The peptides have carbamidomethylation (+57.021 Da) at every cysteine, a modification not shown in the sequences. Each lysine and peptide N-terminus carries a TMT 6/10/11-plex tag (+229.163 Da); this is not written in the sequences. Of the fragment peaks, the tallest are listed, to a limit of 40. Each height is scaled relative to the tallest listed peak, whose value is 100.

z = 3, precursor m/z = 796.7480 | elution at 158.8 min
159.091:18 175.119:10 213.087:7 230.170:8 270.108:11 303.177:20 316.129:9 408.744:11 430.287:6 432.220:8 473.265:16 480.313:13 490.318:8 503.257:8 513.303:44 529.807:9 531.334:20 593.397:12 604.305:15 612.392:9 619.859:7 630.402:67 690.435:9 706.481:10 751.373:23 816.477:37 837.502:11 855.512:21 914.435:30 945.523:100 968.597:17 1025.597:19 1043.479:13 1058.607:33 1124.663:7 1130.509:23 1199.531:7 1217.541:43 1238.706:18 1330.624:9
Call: TVTVWELLSSEYFTAEQR
Est. probability: 0.99
Molecular formula: C106[13C]4H167N24[15N]O34 | Monoisotopic mass: 2387.2212 Da | Precursor error: +0.4 ppm | Cleavages seen: 16 of 17 | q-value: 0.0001 | Order not fixed by the main ion series: T1-V2
Fragment ions:
immonium W	159.091
y(1)	175.119
intact tag	230.170
y(2)	303.177
int WE	316.129
b(2)	430.287
y(3)	432.220
y(4)	503.257
b(3)	531.334
y(5)	604.305
b(4)-18	612.392
b(4)	630.402
y(6)	751.373
b(5)	816.477
y(7)	914.435
b(6)	945.523
y(8)	1043.479
b(7)	1058.607
y(9)	1130.509
y(10)-18	1199.531
y(10)	1217.541
y(11)	1330.624

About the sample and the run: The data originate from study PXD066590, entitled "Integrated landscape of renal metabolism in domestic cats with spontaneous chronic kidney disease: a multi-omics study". The origin of the sample is Felis catus. The peptides result from digestion with trypsin. Spectra from Orbitrap Fusion Lumos.